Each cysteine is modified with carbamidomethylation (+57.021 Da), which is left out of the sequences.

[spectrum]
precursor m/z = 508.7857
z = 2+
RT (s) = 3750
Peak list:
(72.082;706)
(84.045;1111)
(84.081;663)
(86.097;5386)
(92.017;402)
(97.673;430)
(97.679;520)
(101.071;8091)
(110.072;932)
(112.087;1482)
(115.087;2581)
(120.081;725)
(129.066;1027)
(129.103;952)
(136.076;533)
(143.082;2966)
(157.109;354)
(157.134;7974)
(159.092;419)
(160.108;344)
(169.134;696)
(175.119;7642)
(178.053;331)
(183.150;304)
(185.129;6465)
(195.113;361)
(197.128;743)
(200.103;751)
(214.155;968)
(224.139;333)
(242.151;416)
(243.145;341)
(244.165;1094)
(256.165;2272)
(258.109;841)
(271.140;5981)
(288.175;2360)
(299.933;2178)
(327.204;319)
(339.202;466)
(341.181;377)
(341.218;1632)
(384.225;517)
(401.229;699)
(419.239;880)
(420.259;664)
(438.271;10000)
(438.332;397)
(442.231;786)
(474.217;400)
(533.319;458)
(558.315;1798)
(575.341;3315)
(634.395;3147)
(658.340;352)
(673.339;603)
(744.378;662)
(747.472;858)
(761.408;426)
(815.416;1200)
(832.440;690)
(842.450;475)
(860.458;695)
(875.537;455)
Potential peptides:
- ALAADPFRR: 99%
Modifications: none
Formula: C45H73N15O12
Intensity explained: 45%
Backbone bonds with an ion: 5 of 8
From protein: Kinteoplast poly(A) polymerase complex 1 subunit (LtaPh_3228700, A0A640KPE5)
Species: Leishmania tarentolae
Order taken from the database: A1-L2, P6-R8
Peak assignments: 86.10 is imm L/I, 112.09 is imm R-NH3, 120.08 is imm F, 157.11 is y1-H2O, 157.13 is a2, 175.12 is y1, 185.13 is b2, 256.17 is b3, 258.11 is int(AAD), 288.18 is y4++, 327.20 is b4, 401.23 is int(PFR), 442.23 is b5, 558.32 is y4-NH3, 575.34 is y4, 673.34 is y5-NH3, 744.38 is y6-NH3, 761.41 is y6, 815.42 is y7-NH3, 832.44 is y7, 842.45 is b8
Likely also present: AAQLPVPPPK, charge 2, m/z 509.31; its peaks: 143.08 is b2, 244.17 is y2, 271.14 is b3, 341.22 is y3, 384.23 is b4, 438.27 is y4, 634.40 is y6, 747.47 is y7, 875.54 is y8

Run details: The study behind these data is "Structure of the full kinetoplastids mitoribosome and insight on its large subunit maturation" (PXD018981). Species in the dataset: Leishmania tarentolae and Trypanosoma cruzi cruzi. The proteins were cleaved with trypsin. Run on Q Exactive, fragmented with HCD.